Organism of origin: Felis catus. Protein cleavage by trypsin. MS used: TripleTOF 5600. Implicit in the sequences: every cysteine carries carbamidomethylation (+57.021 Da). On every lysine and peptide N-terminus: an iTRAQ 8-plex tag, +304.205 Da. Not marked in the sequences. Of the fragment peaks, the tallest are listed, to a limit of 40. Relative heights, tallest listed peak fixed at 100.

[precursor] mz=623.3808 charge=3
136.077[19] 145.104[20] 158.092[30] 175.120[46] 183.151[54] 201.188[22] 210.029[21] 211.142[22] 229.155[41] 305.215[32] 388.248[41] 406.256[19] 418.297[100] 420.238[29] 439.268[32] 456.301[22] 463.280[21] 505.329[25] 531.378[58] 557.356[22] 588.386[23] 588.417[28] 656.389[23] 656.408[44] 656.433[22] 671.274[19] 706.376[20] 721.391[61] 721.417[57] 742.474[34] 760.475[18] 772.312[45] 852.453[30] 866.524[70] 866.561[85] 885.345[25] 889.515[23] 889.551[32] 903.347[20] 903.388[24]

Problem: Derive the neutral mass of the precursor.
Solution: The value is 1867.121 Da, the product of (m/z − 1.00728) and 3.

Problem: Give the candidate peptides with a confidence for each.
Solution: LLGATELPIVTPALR
Est. probability: 0.99
Could also be: none close

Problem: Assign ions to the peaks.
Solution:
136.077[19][none] 145.104[20][none] 158.092[30][y1-NH3] 175.120[46][y1] 183.151[54][none] 201.188[22][none] 210.029[21][none] 211.142[22][none] 229.155[41][none] 305.215[32][tag ion] 388.248[41][none] 406.256[19][none] 418.297[100][b1] 420.238[29][none] 439.268[32][y4-NH3] 456.301[22][y4] 463.280[21][none] 505.329[25][none] 531.378[58][b2] 557.356[22][none] 588.386[23][none] 588.417[28][none] 656.389[23][none] 656.408[44][y6] 656.433[22][none] 671.274[19][none] 706.376[20][none] 721.391[61][none] 721.417[57][none] 742.474[34][b5-H2O] 760.475[18][b5] 772.312[45][none] 852.453[30][none] 866.524[70][none] 866.561[85][y8] 885.345[25][none] 889.515[23][b6] 889.551[32][none] 903.347[20][none] 903.388[24][none]

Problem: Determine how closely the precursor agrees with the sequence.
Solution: The deviation from the calculated m/z of 623.3889 is -13.0 ppm.

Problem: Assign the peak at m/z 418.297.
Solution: The peak at m/z 418.297 belongs to b1, i.e. the first residue (L), charge 1+.

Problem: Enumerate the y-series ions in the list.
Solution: y1, y4, y6 and y8.